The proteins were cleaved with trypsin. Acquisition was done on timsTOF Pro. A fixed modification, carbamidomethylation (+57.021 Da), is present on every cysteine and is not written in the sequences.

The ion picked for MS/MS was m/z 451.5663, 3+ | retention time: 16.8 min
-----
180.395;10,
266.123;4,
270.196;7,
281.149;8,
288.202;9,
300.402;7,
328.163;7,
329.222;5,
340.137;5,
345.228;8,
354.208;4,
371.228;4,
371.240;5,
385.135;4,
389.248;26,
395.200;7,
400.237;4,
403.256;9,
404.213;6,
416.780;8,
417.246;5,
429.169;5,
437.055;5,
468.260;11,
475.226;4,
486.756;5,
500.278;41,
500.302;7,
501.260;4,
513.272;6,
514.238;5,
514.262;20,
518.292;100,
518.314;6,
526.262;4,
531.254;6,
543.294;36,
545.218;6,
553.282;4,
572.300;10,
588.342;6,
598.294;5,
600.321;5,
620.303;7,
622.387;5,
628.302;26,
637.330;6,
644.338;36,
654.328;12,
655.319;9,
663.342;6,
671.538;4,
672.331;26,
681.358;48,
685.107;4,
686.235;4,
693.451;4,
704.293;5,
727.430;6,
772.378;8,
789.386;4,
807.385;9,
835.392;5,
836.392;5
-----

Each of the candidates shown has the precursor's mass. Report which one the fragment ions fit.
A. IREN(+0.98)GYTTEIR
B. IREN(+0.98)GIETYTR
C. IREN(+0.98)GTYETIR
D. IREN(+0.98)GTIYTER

IREN(+0.98)GTYETIR, labeled C. The number of matched b and y ions is 7 for A, 3 for B, 9 for C and 5 for D.

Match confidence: almost certain
Peak labels:
y2: 288.202
y3: 389.248
y4: 518.292
y5: 681.358
y10^2: 620.303
b2: 270.196
b4: 514.262
b6: 672.331
b7: 835.392
y4-H2O: 500.278
y4-NH3: 501.260
y5-H2O: 663.342
b5-H2O: 553.282
b6-H2O: 654.328
a3: 371.240
a6: 644.338
b7 isotope: 836.392